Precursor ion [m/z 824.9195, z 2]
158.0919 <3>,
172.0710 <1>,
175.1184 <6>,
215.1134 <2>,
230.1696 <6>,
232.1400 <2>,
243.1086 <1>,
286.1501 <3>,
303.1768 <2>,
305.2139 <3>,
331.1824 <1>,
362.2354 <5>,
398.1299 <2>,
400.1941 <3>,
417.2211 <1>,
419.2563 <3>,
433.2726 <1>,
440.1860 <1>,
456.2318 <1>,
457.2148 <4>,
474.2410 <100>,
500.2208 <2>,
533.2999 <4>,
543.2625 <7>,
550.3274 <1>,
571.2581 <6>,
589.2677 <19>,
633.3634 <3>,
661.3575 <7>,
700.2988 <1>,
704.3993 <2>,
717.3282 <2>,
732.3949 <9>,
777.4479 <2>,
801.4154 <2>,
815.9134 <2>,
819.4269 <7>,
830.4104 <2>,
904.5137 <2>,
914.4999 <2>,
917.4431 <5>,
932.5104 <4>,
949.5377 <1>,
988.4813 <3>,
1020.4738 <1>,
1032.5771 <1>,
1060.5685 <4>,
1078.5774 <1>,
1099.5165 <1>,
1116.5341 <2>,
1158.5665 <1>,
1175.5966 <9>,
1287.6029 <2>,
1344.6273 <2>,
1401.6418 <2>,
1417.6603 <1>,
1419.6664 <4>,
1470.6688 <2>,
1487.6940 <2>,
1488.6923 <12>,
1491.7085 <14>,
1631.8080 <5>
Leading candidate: [+304.2071]-GGNQASLQN[+0.9840]GNAGR
Confidence: near certain
Chemical formula: C59[13C]7H110N22[15N]2O25
Precursor mass error: -0.3 ppm
Matched intensity: 75%
Bond coverage: 13 of 13
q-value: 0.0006
Protein: Extracellular superoxide dismutase [Cu-Zn] (Sod3, O09164)
Organism: Mus musculus
Measured neutral mass: 1647.824 Da
Residues the ladder does not order: none
Explained peaks:
  175.1184 y1
  232.1400 y2
  303.1768 y3
  417.2211 y4
  474.2410 y5
  589.2677 y6
  717.3282 y7
  830.4104 y8
  917.4431 y9
  988.4813 y10
  1116.5341 y11
  1287.6029 y13
  362.2354 b1
  419.2563 b2
  533.2999 b3
  661.3575 b4
  732.3949 b5
  819.4269 b6
  932.5104 b7
  1060.5685 b8
  1175.5966 b9
  158.0919 y1-NH3
  215.1134 y2-NH3
  286.1501 y3-NH3
  400.1941 y4-NH3
  457.2148 y5-NH3
  700.2988 y7-NH3
  1099.5165 y11-NH3
  801.4154 b6-H2O
  914.4999 b7-H2O
  1158.5665 b9-NH3
  633.3634 a4
  704.3993 a5
  904.5137 a7
  1032.5771 a8
  815.9134 precursor-H2O(2+)
  172.0710 int. GN
  243.1086 int. NQ
  305.2139 intact tag

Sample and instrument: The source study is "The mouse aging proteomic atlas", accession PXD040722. Sample organism: Mus musculus. Sample details: strain: C57BL/6J; genotype: wild type; mixed in run: ages 6, 15, 24 and 30 months. Cleavage enzyme: trypsin. Spectrometer: Orbitrap Fusion Lumos.